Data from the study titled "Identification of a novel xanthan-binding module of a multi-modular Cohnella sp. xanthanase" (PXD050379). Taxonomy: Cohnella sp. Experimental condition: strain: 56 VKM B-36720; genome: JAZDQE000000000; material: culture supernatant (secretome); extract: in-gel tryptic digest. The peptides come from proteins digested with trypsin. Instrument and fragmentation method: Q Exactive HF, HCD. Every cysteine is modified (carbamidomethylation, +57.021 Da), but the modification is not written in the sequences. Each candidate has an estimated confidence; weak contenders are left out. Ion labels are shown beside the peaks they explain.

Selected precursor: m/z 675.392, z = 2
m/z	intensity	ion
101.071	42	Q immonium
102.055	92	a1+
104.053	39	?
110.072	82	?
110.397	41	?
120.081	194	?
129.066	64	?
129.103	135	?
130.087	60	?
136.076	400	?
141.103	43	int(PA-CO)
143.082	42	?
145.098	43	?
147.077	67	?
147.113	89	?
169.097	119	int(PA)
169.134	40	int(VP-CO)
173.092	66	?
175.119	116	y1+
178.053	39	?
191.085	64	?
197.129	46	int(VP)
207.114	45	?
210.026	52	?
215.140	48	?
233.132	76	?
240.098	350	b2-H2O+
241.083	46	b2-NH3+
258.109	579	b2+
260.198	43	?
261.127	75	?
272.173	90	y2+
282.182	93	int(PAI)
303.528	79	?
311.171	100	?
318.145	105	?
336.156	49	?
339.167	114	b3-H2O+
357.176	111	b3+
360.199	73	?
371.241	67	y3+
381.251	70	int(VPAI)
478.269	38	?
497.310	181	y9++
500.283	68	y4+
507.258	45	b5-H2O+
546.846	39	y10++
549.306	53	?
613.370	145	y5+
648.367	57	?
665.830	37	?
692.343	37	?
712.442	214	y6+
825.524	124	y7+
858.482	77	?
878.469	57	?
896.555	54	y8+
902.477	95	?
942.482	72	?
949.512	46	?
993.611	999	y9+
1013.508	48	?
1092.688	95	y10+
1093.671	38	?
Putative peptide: EQVPAIVIEVPR, 90%
Chemical formula: C61H104N16O18 | Intensity explained: 58% | Backbone bonds with an ion: 10 of 11 | From protein: Arginine--tRNA ligase (argS, A0ABT6TPU2) | Protein positions: 28-39 | Order not fixed by the main ion series: E1-Q2